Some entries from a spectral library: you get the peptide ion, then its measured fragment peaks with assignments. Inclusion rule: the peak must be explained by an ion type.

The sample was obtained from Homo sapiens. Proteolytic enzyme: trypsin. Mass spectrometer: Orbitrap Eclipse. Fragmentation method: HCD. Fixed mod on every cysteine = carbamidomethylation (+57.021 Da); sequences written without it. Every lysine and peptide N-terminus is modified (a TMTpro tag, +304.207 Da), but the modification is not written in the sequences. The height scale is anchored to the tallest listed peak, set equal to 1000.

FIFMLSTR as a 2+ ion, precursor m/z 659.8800
112.087 | 148 = imm. R-NH3
120.081 | 368 = imm. F
158.092 | 228 = y1-NH3
175.119 | 647 = y1
305.215 | 388 = intact tag
452.284 | 382 = b1
565.367 | 459 = b2
607.322 | 245 = y5
712.436 | 1000 = b3
754.390 | 333 = y6
843.477 | 437 = b4
867.475 | 287 = y7
Assignment confidence: high

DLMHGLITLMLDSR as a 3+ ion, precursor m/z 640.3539
110.071 | 688 = imm. H
158.092 | 44 = y1-NH3
167.092 | 32 = internal HG-CO
175.119 | 99 = y1
187.144 | 31 = internal IT-CO
195.087 | 117 = internal HG
197.128 | 111 = internal IT-H2O
215.139 | 70 = internal IT
217.137 | 31 = internal LM-CO
245.124 | 60 = y2-NH3
245.132 | 32 = internal LM
262.151 | 723 = y2
305.214 | 45 = intact tag
308.172 | 38 = internal HGL
310.212 | 48 = internal LIT-H2O
328.223 | 32 = internal LIT
346.179 | 43 = internal TLM
377.178 | 31 = y3
401.216 | 359 = b4^2
420.242 | 338 = b1
429.727 | 698 = b5^2
473.235 | 35 = y4-NH3
486.269 | 120 = b6^2
505.331 | 62 = a2
533.326 | 458 = b2
584.330 | 84 = b8-H2O^2
621.302 | 102 = y5
636.372 | 144 = a3
664.367 | 1000 = b3
734.386 | 108 = y6
801.426 | 35 = b4
835.434 | 329 = y7
858.447 | 34 = b5
948.518 | 229 = y8
1061.602 | 91 = y9
1118.623 | 255 = y10
1255.682 | 50 = y11
Assignment confidence: very high